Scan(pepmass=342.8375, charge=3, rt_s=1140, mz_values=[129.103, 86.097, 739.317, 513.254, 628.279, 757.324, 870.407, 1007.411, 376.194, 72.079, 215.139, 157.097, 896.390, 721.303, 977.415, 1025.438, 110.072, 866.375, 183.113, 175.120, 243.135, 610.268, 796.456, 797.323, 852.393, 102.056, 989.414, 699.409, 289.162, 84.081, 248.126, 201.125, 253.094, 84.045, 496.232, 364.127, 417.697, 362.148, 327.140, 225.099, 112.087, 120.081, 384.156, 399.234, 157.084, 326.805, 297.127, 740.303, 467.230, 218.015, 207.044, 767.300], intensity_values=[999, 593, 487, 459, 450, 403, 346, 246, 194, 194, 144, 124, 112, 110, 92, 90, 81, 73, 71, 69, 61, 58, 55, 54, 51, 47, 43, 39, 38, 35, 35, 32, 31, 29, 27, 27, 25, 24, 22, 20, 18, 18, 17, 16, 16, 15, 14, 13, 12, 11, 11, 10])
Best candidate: GVIEDHSNR
Probability correct: 0.99
Modified residues: none
Molecular formula: C41H67N15O16
Monoisotopic mass: 1025.4890 Da
Mass error: +1.6 ppm
Matched intensity: 79%
Backbone bonds with an ion: 7 of 8
Precursor neutral mass: 1025.491 Da
Fragment ions: 175.120 = y1; 289.162 = y2; 376.194 = y3; 513.254 = y4; 628.279 = y5; 757.324 = y6; 870.407 = y7; 157.097 = b2; 852.393 = b8; 248.126 = y4-18^2+; 610.268 = y5-18; 739.317 = y6-18; 740.303 = y6-17; 129.103 = a2; 215.139 = internal IE-28; 225.099 = internal HS; 243.135 = internal IE; 253.094 = internal DH; 72.079 = imm(V); 84.045 = imm(E-18); 86.097 = imm(L/I); 102.056 = imm(E); 110.072 = imm(H); 112.087 = imm(R-17)

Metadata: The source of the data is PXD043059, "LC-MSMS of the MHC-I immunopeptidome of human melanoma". Species: Homo sapiens. The sample: extract: MHC class I immunoprecipitated peptides. No protease digestion was performed before the peptides were measured. Spectra were acquired on orbitrap.